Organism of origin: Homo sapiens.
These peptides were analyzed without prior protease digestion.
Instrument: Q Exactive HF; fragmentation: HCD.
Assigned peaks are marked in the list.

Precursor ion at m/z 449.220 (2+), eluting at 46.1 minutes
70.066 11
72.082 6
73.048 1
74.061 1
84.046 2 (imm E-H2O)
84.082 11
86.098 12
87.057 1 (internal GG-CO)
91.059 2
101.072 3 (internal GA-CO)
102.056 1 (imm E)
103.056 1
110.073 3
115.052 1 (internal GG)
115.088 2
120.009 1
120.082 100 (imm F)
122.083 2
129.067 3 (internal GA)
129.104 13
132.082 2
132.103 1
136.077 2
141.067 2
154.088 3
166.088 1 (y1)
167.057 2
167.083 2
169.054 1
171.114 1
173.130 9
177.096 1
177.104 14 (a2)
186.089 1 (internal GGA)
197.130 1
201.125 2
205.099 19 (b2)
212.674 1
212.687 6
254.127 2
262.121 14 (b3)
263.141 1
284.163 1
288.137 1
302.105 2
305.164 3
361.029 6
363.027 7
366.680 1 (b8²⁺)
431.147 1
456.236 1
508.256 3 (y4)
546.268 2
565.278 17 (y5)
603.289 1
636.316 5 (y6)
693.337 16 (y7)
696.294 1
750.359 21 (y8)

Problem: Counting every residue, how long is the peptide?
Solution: Residues: 9.

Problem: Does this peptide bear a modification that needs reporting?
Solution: No, there is none to report.

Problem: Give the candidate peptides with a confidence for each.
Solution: FGGAGGREF
Chance of being right: 99%

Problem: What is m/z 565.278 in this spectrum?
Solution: Peak m/z 565.278 -> y5: the last 5 residues (GGREF), charge 1+.

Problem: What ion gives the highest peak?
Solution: m/z 120.082 is due to imm F, that is, the immonium ion of phenylalanine.

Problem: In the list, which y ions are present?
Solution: y1, y4, y5, y6, y7 and y8.